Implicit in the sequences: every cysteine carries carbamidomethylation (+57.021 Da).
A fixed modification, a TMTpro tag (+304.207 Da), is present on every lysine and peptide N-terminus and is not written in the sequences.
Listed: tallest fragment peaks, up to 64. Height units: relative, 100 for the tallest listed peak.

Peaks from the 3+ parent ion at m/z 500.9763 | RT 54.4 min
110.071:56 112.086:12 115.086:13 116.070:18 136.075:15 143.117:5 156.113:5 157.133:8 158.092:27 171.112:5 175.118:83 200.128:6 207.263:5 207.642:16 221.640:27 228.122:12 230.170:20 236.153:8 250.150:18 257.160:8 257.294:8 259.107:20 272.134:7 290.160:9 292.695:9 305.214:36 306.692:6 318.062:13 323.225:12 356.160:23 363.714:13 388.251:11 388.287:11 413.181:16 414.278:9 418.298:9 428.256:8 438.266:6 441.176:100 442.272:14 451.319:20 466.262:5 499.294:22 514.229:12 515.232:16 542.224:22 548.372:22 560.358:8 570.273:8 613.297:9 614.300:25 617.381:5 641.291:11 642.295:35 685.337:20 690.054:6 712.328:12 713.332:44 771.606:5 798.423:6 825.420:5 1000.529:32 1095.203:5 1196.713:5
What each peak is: 110.07 imm(H) | 221.64 b1++ | 250.15 b2++ | 305.21 tag ion | 306.69 b3++ | 363.71 b4++ | 388.25 y4++ | 414.28 a1 | 442.27 b1 | 451.32 y1 | 499.29 b2 | 548.37 y2
Top hit: HGLNINPK
Match confidence: secure
Other candidates: none
Molecular formula: C55[13C]14H115N15[15N]4O17
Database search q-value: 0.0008
Species: Mus musculus
Measured neutral mass: 1499.907 Da
Stretches of unproven order: I5-N6

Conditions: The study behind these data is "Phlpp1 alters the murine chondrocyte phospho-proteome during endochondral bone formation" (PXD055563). The sample was sourced from Mus musculus. Experimental condition: material: chondrocytes; extract: total protein (unenriched); fraction: 01. The sample was digested using trypsin. Spectrometer: Orbitrap Fusion Lumos.